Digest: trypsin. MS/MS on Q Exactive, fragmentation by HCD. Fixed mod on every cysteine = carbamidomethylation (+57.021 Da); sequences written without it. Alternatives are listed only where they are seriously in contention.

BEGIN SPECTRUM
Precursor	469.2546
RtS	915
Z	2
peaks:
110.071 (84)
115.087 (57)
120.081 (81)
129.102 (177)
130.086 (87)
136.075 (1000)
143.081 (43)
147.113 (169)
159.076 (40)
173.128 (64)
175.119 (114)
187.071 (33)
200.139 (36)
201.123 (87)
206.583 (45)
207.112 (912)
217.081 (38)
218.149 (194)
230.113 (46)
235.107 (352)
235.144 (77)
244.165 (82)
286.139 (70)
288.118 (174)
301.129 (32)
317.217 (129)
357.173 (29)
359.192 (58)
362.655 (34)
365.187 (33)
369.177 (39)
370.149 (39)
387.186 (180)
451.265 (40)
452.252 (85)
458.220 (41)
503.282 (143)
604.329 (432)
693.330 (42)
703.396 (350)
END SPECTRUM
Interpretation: AYVTGEVAK
Probability: 0.99
Molecular formula: C42H68N10O14; Explained intensity: 80%; Bonds covered: 6 of 8; Order taken from the database: A1-Y2, G5-E6
Peak labels: 129.10 is y1-H2O+ | 130.09 is y1-NH3+ | 136.08 is imm Y | 147.11 is y1+ | 159.08 is int TG | 187.07 is int GE | 200.14 is y2-H2O+ | 201.12 is y2-NH3+ | 207.11 is a2+ | 218.15 is y2+ | 235.11 is b2+ | 286.14 is int GEV | 288.12 is int TGE | 317.22 is y3+ | 357.17 is int GEVA | 387.19 is int VTGE | 503.28 is y5+ | 604.33 is y6+ | 703.40 is y7+